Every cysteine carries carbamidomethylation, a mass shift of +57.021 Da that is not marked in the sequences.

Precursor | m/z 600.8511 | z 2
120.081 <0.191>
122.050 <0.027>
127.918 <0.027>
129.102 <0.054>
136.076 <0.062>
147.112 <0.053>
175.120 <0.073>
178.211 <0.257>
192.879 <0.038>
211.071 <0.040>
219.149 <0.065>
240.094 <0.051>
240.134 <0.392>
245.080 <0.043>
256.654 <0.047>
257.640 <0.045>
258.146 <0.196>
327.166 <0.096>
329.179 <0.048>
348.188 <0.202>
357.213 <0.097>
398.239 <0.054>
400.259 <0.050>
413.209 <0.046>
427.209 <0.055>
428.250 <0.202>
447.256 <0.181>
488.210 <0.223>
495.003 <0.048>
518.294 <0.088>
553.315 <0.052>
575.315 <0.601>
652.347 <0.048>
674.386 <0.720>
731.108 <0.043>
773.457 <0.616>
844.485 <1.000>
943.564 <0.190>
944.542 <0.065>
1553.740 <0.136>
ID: GSLVAVVGAVGSGK (prob. 0.99)
Elemental formula: C52H93N15O17; Explained intensity: 72%; Cleavages seen: 9 of 13; From protein: ABC-type glutathione-S-conjugate transporter (LOC113497341, A0A7E5VWF1); Observed mass: 1199.688 Da
Fragment annotation: 129.102: y1-18, 147.112: y1, 240.134: b3-18, 258.146: b3, 329.179: y8-17^2, 348.188: y4, 357.213: b4, 400.259: a5, 428.250: b5, 447.256: y5, 518.294: y6, 575.315: y7, 674.386: y8, 773.457: y9, 844.485: y10, 943.564: y11

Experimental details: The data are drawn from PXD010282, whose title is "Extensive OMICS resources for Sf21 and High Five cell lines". Species in the dataset: Spodoptera frugiperda and Trichoplusia ni. Cell pellets lysed by sonication in RapiGest, reduced/alkylated, TCA precipitated, LysC/trypsin digested, HLB desalted, offline high-pH RP fractionation into 10 pooled fractions; nanoLC-MS/MS DDA HCD on Orbitrap Fusion Lumos. Sample conditions: strain: High Five; material: cells; extract: tryptic peptides, high pH reversed-phase prefractionated; method: MaxQuant Andromeda peak list, HCD FTMS. Enzyme used for proteolysis: trypsin. Fragments with a clear isotope pattern were recalculated as singly charged ions.